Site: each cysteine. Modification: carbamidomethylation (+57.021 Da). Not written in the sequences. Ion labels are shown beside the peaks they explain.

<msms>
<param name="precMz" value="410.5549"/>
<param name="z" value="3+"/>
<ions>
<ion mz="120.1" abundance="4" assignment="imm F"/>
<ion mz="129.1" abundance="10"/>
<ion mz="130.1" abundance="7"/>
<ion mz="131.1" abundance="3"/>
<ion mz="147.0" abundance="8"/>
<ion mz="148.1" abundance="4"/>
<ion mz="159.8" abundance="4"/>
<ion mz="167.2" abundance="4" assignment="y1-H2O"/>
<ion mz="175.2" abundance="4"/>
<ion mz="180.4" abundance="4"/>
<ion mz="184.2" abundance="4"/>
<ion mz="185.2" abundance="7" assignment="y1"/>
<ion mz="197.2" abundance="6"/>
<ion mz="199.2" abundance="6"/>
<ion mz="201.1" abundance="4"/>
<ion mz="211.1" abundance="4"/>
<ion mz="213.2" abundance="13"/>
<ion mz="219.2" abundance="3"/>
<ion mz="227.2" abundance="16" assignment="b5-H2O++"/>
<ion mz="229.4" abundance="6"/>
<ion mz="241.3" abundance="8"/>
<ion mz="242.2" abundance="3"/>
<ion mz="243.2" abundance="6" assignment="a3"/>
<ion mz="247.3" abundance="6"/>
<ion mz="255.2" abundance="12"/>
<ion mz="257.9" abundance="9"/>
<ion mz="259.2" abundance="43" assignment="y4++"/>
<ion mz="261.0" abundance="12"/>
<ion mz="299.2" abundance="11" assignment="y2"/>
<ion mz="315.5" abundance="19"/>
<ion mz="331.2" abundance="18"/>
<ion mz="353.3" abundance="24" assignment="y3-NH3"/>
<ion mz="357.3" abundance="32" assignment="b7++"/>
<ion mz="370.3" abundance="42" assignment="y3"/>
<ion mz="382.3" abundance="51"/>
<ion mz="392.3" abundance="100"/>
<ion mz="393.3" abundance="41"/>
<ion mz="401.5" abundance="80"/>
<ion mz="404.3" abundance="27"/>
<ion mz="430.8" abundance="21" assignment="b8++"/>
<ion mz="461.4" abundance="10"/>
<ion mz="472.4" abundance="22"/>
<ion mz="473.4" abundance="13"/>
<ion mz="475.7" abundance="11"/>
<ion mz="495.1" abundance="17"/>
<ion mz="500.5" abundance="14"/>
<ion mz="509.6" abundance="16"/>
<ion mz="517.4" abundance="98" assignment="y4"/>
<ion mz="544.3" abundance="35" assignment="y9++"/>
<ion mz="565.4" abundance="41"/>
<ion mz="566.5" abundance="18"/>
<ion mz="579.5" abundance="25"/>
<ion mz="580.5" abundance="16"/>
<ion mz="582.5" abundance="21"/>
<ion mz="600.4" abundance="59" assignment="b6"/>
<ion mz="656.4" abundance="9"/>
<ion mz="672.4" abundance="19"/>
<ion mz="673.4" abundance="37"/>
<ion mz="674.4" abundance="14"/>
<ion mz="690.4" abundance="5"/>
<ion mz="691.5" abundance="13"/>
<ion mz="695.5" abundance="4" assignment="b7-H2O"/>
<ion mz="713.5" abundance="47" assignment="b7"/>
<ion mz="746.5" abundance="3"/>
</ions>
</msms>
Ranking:
1) AAQLSEIFANR[Label:13C(6)15N(4)] (very strong)
Modifications: a heavy SILAC label on R11
Monoisotopic mass: 1228.6440 Da
Explained intensity: 36%
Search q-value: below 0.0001
Protein: 2,3-bisphosphoglycerate-independent phosphoglycerate mutase (gpmI, P64269)
Species: Staphylococcus aureus
Neutral mass: 1228.643 Da

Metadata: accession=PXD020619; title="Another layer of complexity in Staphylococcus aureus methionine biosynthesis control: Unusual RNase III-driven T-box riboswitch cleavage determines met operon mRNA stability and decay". Organism: Staphylococcus aureus subsp. aureus str. Newman. The sample: strain: Newman; material: cells; medium: chemically defined medium without methionine; treatment: methionine addition after methionine deprivation; dose: 10 mM methionine. Digestion of the proteins employed trypsin. The fragment scans are low resolution (about ±0.5 m/z).